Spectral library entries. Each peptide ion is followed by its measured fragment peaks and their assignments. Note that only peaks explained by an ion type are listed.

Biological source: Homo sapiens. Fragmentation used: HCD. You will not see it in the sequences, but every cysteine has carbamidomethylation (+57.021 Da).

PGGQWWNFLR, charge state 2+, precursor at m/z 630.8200
- 120.081; 105 (imm. F)
- 127.087; 88 (a2)
- 155.082; 263 (b2)
- 159.092; 78 (imm. W)
- 175.120; 353 (y1)
- 212.104; 179 (b3)
- 288.204; 190 (y2)
- 312.166; 86 (a4)
- 340.163; 375 (b4)
- 435.272; 232 (y3)
- 498.247; 123 (a5)
- 509.213; 123 (b5-NH3)
- 526.244; 148 (b5)
- 549.316; 385 (y4)
- 622.309; 85 (precursor-NH3 2+)
- 735.395; 744 (y5)
- 826.368; 38 (b7)
- 921.470; 791 (y6)
- 1032.499; 1000 (y7-NH3)
- 1049.533; 62 (y7)
- 1106.554; 188 (y8)
- 1163.577; 376 (y9)
Confidence: firm, 99%